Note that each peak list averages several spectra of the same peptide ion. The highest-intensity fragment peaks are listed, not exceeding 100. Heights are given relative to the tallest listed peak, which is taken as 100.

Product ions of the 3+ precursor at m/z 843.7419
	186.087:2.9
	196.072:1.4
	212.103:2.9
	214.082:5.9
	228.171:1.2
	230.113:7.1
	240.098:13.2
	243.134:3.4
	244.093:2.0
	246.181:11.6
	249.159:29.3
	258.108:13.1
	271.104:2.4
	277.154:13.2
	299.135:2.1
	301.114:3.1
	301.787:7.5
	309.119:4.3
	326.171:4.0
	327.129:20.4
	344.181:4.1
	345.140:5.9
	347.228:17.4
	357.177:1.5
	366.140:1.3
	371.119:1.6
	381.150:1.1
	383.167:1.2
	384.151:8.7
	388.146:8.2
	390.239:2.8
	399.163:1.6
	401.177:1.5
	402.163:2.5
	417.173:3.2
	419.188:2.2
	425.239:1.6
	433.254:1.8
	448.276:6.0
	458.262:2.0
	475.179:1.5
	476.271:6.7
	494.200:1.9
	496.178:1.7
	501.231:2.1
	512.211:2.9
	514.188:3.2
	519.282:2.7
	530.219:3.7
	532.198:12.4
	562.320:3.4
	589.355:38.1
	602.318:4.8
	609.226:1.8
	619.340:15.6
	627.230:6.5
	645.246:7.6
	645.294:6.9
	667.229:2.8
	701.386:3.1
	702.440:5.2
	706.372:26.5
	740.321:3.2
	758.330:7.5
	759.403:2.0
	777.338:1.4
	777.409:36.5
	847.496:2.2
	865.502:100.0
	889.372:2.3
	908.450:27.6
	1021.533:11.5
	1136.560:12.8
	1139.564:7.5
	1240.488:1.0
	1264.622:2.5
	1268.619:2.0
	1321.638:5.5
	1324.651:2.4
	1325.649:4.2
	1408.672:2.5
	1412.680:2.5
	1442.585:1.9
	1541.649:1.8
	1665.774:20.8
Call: FFPQLAMAAGSSGQDLMASGNTTVK
Conf.: 0.99
Elemental formula: C109H173N29O36S2
Backbone bonds with an ion: 13 of 24
Order not fixed by the main ion series: F1-S11, V24-K25
Explained peaks: 246.181 y2 | 347.228 y3 | 448.276 y4 | 562.320 y5 | 619.340 y6 | 706.372 y7 | 777.409 y8 | 908.450 y9 | 1021.533 y10 | 1136.560 y11 | 1264.622 y12 | 1321.638 y13 | 1408.672 y14 | 228.171 y2-18 | 602.318 y6-17 | 759.403 y8-18 | 301.114 GQD internal | 357.177 QDL internal | 388.146 SGQD internal

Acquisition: The sample derives from Escherichia coli. Fragmentation was carried out by HCD.